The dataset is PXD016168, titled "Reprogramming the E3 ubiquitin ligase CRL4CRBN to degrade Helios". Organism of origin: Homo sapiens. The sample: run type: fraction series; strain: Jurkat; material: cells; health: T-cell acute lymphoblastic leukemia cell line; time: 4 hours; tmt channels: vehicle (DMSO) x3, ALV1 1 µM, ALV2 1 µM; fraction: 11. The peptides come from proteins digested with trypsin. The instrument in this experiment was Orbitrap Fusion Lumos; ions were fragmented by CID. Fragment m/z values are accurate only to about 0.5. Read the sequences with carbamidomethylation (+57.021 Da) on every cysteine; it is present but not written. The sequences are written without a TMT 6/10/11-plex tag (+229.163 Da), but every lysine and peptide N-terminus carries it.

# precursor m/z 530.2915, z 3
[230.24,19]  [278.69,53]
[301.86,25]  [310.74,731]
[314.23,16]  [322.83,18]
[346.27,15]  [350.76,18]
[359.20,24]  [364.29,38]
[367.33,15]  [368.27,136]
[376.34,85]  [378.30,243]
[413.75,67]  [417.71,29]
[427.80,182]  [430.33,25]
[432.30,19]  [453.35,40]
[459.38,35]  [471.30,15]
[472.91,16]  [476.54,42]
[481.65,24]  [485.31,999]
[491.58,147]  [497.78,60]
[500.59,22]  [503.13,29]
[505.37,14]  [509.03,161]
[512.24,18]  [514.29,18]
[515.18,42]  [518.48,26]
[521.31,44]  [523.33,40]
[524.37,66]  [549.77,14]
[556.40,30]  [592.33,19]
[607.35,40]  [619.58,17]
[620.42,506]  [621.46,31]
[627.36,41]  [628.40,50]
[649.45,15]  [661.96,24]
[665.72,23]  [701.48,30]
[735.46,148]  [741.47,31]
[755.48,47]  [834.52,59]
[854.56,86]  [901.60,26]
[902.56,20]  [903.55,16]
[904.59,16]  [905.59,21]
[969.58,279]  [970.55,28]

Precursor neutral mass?
From (m/z − 1.00728) × 3 we get 1587.853 Da.

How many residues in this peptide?
Peptide length = 9 residues.

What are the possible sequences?
* HM[Oxidation]LQVDPM[Oxidation]K: almost certain, 99%

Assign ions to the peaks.
y3^2 at 310.74, y4^2 at 368.27, y1 at 376.34, b4^2 at 378.30, y5^2 at 417.71, b5^2 at 427.80, b6^2 at 485.31, y2 at 523.33, b8^2 at 607.35, y3 at 620.42, y3 isotope at 621.46, b3 at 627.36, y4 at 735.46, b4 at 755.48, y5 at 834.52, b5 at 854.56, b6 at 969.58, b6 isotope at 970.55

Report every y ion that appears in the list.
y1, y2, y3, y4 and y5.

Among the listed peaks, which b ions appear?
b3, b4, b5, b6 and b8.

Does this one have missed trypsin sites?
No.